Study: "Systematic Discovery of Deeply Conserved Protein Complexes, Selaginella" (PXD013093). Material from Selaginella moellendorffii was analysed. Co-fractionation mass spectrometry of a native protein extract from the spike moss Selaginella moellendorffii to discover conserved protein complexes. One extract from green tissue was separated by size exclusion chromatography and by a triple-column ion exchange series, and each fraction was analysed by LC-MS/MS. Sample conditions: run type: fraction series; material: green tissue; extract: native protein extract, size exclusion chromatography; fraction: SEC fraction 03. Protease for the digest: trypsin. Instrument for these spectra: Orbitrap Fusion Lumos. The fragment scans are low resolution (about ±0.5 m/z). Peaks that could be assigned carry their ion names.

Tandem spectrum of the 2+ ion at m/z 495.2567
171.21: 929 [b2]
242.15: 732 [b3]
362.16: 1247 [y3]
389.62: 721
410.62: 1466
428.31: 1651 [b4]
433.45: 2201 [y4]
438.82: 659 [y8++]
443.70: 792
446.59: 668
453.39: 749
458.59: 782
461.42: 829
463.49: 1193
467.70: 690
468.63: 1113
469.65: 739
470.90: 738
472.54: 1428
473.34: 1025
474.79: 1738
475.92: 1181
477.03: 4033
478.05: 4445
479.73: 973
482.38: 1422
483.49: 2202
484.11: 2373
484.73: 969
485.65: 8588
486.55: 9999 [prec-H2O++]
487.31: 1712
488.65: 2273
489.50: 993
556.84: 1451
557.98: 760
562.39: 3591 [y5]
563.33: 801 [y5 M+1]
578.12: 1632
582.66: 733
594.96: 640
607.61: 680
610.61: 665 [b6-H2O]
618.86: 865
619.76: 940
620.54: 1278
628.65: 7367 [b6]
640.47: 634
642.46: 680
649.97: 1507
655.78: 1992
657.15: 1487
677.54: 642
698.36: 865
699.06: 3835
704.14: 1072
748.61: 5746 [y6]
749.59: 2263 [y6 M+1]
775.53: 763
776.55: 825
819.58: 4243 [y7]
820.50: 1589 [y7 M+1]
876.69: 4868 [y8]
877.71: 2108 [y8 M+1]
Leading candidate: IGAWEASQK - very high, 99%
Elemental formula: C44H68N12O14; Precursor error: +1.1 ppm; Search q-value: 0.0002; From protein: Remorin C-terminal domain-containing protein (SELMODRAFT_136890, D8RFL4); Protein's organism: Selaginella moellendorffii; Residues whose order the peaks leave open: S7-K9